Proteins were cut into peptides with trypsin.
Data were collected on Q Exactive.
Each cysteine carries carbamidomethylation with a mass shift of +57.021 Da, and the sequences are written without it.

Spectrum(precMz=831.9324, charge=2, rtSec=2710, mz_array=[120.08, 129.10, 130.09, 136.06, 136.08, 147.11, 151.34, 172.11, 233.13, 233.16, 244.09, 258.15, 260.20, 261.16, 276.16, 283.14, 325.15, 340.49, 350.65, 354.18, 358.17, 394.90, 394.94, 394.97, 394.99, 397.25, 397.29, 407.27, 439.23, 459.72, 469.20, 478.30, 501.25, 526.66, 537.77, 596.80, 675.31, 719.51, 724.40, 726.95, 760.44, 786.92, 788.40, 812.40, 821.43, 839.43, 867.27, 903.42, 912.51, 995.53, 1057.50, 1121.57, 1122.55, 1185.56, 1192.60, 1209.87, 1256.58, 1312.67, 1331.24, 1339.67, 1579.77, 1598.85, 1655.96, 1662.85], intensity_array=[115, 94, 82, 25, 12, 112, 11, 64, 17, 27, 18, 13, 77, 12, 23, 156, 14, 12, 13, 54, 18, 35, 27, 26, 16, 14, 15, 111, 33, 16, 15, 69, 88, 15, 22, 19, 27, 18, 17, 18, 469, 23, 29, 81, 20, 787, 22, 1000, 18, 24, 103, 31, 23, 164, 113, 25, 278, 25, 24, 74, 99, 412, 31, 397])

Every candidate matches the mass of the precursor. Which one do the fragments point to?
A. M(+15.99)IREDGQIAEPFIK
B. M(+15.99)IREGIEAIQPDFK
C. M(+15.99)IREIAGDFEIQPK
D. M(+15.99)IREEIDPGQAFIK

Option D, M(+15.99)IREEIDPGQAFIK.

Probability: 0.99
Fragment matches:
- imm. F, 120.08
- y1-18, 129.10
- y1-17, 130.09
- y1, 147.11
- a2, 233.13
- internal FI-28, 233.16
- y2, 260.20
- internal FI, 261.16
- internal PGQ, 283.14
- internal PGQA, 354.18
- y3, 407.27
- y4, 478.30
- internal PGQAF, 501.25
- b5, 675.31
- b6-64, 724.40
- y7, 760.44
- b6, 788.40
- b7-64, 839.43
- b7, 903.42
- b9, 1057.50
- b10, 1185.56
- b11-64, 1192.60
- b11, 1256.58
- b12-64, 1339.67
- precursor, 1662.85